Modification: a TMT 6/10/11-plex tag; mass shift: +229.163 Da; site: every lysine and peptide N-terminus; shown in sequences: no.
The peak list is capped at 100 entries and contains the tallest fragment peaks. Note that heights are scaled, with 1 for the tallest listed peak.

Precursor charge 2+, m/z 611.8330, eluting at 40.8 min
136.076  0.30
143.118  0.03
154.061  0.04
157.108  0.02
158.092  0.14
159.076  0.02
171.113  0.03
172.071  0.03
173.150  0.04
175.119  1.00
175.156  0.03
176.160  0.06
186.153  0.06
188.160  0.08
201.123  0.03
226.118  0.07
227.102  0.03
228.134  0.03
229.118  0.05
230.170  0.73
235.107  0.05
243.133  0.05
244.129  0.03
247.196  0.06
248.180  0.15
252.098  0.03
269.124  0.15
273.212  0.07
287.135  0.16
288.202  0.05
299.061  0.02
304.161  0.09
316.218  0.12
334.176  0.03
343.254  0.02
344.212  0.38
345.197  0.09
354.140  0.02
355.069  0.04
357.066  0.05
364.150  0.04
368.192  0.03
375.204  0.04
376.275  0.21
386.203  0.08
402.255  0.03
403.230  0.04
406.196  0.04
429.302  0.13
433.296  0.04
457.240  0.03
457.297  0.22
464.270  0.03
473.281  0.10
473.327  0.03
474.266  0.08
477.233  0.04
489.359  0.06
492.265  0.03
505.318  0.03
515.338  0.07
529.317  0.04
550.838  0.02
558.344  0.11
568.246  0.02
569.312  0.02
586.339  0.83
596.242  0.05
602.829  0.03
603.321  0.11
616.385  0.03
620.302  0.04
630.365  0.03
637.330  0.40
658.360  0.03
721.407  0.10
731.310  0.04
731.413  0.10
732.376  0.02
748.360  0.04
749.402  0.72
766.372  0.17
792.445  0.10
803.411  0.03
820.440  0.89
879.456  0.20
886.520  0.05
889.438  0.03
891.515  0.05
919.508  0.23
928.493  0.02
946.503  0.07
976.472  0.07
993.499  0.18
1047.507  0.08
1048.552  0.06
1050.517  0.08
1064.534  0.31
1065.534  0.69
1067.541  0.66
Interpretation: NLEYAVER
Assignment confidence: 99%
Competing matches: -
Calculated monoisotopic mass: 1221.6556 Da
Mass error: -3.4 ppm
Matched intensity: 64%
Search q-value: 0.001
Source protein: EG:100G10.7 protein (Spg7, O76867)
Protein positions: 578-585
Precursor neutral mass: 1221.651 Da
Order not shown by the fragments: none
What each peak is: y1 at 175.119, y2 at 304.161, y3 at 403.230, y4 at 474.266, y5 at 637.330, y6 at 766.372, y7 at 879.456, b1 at 344.212, b2 at 457.297, b3 at 586.339, b4 at 749.402, b5 at 820.440, b6 at 919.508, b7 at 1048.552, y1-18 at 157.108, y1-17 at 158.092, y2-17 at 287.135, y3-17 at 386.203, y4-17 at 457.240, y5-17 at 620.302, y6-18 at 748.360, b3-17 at 569.312, b4-17 at 732.376, b5-17 at 803.411, a1 at 316.218, a2 at 429.302, a3 at 558.344, a4 at 721.407, a5 at 792.445, a6 at 891.515, precursor-18^2 at 602.829, precursor-17^2 at 603.321, int AV-28 at 143.118, int AV at 171.113, int VE-28 at 201.123, int VE at 229.118, int YA at 235.107, int LE at 243.133, int YAV at 334.176, int EYA at 364.150, int LEY at 406.196, int LEYA at 477.233, imm(Y) at 136.076, cleaved tag at 230.170

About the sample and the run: The specimen is from Drosophila melanogaster. The sample: run type: fraction series; strain: w1118; material: thorax (skeletal muscle), male; mixed conditions: age 1 week and 8 weeks; fraction: 9. Digestion of the proteins employed trypsin. Tandem mass spectra were obtained on Orbitrap Fusion by means of HCD fragmentation.